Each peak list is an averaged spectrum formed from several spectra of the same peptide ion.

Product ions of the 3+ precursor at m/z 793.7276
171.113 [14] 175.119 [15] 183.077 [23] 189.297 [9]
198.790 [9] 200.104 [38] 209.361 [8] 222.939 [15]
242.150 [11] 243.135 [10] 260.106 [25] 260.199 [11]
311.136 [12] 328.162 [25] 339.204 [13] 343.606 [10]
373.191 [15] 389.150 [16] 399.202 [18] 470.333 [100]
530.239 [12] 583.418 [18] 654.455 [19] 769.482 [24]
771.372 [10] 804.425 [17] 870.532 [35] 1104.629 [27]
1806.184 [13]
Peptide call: AQQAMQLM(+15.99)QEGNYTDALPLLK [confident]
Mods: oxidation on M8; Formula: C102H167N27O34S2; Monoisotopic mass: 2378.1610 Da; Matched intensity: 68%; Cleavages seen: 10 of 20
Annotated peaks: y2 +LK 260.199; y4 +PL 470.333; y5 +L 583.418; y6 +A 654.455; y7 +D 769.482; y8 +T 870.532; b2 +AQ 200.104; b3 +Q 328.162; b4 +A 399.202; b5 +M 530.239; b2-NH3 183.077; b3-NH3 311.136; int(QL) 242.150; int(MQ) 260.106; int(MQL) 373.191

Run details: This one is from Escherichia coli. Precursor fragmentation: HCD.